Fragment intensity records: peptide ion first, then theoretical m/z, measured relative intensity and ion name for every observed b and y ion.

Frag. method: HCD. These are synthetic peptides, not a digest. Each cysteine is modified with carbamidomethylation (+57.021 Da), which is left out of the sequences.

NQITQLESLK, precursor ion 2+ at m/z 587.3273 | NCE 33
147.113 : 141 "y1"
243.109 : 999 "b2"
260.197 : 67 "y2"
347.229 : 297 "y3"
356.193 : 216 "b3"
359.211 : 4 "y6++"
409.735 : 19 "y7++"
457.241 : 22 "b4"
466.277 : 4 "y8++"
476.271 : 206 "y4"
589.356 : 254 "y5"
698.383 : 8 "b6"
717.414 : 162 "y6"
818.462 : 846 "y7"
931.546 : 583 "y8"
1059.604 : 4 "y9"

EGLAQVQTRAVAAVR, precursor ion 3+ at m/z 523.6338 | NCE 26
175.119 : 19 "y1"
187.071 : 83 "b2"
258.169 : 5 "y5++"
274.187 : 5 "y2"
300.155 : 60 "b3"
345.224 : 21 "y3"
371.193 : 15 "b4"
371.738 : 46 "y7++"
416.262 : 90 "y4"
422.262 : 137 "y8++"
486.291 : 500 "y9++"
492.267 : 5 "b9++"
499.251 : 7 "b5"
515.330 : 24 "y5"
535.825 : 999 "y10++"
586.367 : 32 "y6"
598.320 : 6 "b6"
599.854 : 901 "y11++"
635.373 : 836 "y12++"
691.915 : 97 "y13++"
720.426 : 67 "y14++"

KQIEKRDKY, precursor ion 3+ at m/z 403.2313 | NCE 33
182.081 : 561 "y1"
310.176 : 185 "y2"
355.203 : 408 "y5++"
419.725 : 120 "y6++"
449.759 : 432 "b7++"
476.267 : 507 "y7++"
540.296 : 411 "y8++"
581.304 : 213 "y4"
709.399 : 507 "y5"
838.442 : 999 "y6"
898.510 : 250 "b7"
951.526 : 132 "y7"

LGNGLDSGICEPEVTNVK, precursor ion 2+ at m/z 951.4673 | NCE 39
147.113 : 533 "y1"
171.113 : 372 "b2"
246.181 : 352 "y2"
285.156 : 311 "b3"
342.177 : 399 "b4"
360.224 : 445 "y3"
461.272 : 984 "y4"
560.340 : 409 "y5"
623.311 : 71 "y11++"
657.320 : 238 "b7"
786.436 : 999 "y7"
915.478 : 103 "y8"
1075.509 : 334 "y9"
1245.614 : 96 "y11"
1332.646 : 107 "y12"

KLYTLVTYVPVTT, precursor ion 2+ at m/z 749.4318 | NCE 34
120.066 : 206 "y1"
221.113 : 999 "y2"
242.186 : 42 "b2"
320.182 : 28 "y3"
405.250 : 81 "b3"
410.252 : 29 "b7++"
417.234 : 766 "y4"
491.784 : 13 "b8++"
506.297 : 73 "b4"
516.303 : 51 "y5"
541.318 : 13 "b9++"
589.845 : 13 "b10++"
619.381 : 182 "b5"
718.450 : 285 "b6"
819.497 : 271 "b7"
982.561 : 460 "b8"
1081.629 : 590 "b9"
1178.682 : 35 "b10"
1277.750 : 47 "b11"

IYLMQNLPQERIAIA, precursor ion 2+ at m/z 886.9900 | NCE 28
203.139 : 80 "y2"
277.155 : 432 "b2"
390.239 : 356 "b3"
521.279 : 61 "b4"
543.361 : 53 "y5"
649.338 : 47 "b5"
672.404 : 31 "y6"
693.864 : 160 "b11++"
750.406 : 84 "b12++"
763.381 : 99 "b6"
785.924 : 166 "b13++"
800.462 : 43 "y7"
842.466 : 149 "b14++"
876.465 : 213 "b7"
897.515 : 999 "y8"
1010.599 : 145 "y9"
1124.642 : 257 "y10"
1252.701 : 180 "y11"
1383.741 : 150 "y12"
1570.841 : 48 "b13"